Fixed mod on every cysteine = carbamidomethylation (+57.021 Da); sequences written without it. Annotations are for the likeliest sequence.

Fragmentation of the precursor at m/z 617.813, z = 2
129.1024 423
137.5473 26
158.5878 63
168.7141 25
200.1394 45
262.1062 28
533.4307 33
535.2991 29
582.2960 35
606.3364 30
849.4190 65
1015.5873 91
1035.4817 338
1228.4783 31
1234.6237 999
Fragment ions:
ion	m/z
y5	535.30
y6 +A	606.34
y8 +NE	849.42
y10 +GE	1035.48
y11++ +K	582.30
b2 +AK	200.14
precursor	1234.62
Likeliest peptide: AKGENEAAFAAR
Confidence in the match: probable
Chemical formula: C52H83N17O18
Explained intensity: 68%
Bond coverage: 5 of 11
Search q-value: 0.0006
From protein: Exodeoxyribonuclease I (sbcB, P04995)
Protein positions: 76-87
Taxon: Escherichia coli
Order not shown by the fragments: G3-E4, N5-E6, A8-R12

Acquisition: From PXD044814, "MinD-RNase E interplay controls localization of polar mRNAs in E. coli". The biological source of the sample is Escherichia coli. Experimental condition: strain: chi1488 (minicell-producing); material: minicells (cell poles); extract: anti-GFP pull-down of MS2-GFP-bound RNA, on-bead tryptic digest. The enzyme used for digestion was trypsin. The measurements were made on Q Exactive Plus. Fragment peaks have been charge-reduced to 1+ wherever their charge could be determined.